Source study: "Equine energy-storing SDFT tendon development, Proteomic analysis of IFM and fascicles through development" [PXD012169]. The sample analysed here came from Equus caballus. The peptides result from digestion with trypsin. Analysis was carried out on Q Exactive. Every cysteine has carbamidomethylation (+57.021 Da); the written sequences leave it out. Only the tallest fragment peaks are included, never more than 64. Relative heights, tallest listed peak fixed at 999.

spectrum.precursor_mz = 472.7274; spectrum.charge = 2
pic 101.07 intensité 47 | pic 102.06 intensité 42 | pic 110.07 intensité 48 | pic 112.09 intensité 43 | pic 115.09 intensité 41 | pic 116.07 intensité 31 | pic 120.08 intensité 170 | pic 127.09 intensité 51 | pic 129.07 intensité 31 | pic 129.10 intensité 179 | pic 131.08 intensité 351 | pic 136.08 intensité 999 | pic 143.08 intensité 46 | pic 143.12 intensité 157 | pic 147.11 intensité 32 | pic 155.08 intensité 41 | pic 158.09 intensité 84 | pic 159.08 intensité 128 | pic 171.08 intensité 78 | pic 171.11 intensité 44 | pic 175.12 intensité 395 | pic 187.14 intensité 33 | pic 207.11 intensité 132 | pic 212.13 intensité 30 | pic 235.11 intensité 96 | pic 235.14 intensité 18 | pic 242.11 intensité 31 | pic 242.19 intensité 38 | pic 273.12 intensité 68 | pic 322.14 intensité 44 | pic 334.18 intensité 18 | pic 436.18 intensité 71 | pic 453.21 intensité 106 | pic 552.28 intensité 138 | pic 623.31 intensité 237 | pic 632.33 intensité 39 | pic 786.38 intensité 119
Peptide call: SAYAVYDR, probability 99%
PTMs: none | Chemical formula: C42H61N11O14 | Monoisotopic mass: 943.4399 Da | Error: +0.3 ppm | Cleavages seen: 5 of 7 | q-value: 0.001 | Protein: Tenascin (TNC, A0A3Q2HD92) | Taxon: Equus caballus
Marked peaks: 112.09 -> imm. R-NH3, 131.08 -> a2, 136.08 -> imm. Y, 143.12 -> int AV-CO, 158.09 -> y1-NH3, 159.08 -> b2, 171.11 -> int AV, 175.12 -> y1, 207.11 -> int AY-CO, 235.11 -> int AY, 273.12 -> y2-NH3, 322.14 -> b3, 334.18 -> int YAV, 436.18 -> y3-NH3, 453.21 -> y3, 552.28 -> y4, 623.31 -> y5, 786.38 -> y6